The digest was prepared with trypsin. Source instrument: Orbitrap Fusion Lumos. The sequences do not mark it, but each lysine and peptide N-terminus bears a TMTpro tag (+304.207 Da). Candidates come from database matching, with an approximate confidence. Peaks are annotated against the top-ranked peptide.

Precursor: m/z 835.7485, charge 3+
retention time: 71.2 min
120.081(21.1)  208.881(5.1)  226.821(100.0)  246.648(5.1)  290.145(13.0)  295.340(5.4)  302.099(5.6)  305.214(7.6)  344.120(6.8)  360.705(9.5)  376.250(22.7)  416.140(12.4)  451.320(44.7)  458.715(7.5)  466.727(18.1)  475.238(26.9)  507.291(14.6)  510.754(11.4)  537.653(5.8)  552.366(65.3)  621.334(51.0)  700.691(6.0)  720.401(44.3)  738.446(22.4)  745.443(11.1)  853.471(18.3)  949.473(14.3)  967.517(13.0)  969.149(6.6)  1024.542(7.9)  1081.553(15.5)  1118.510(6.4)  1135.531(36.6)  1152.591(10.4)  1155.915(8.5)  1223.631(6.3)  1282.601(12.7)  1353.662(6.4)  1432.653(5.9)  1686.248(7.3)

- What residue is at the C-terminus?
  K, lysine.

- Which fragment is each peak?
  451.320: y1, 552.366: y2, 738.446: y3, 853.471: y4, 967.517: y5, 1024.542: y6, 1081.553: y7, 1152.591: y8, 1223.631: y9, 376.250: b1, 507.291: b2, 621.334: b3, 720.401: b4, 949.473: b6, 1135.531: b8, 1282.601: b9, 1118.510: b8-NH3, 302.099: internal-DAD, 344.120: internal-GGND, 416.140: internal-NDAD, 120.081: imm F, 305.214: cleaved tag

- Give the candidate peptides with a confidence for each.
  AMNVNDADFAAGGNDWTK 0.99

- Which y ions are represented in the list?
  y1, y2, y3, y4, y5, y6, y7, y8 and y9.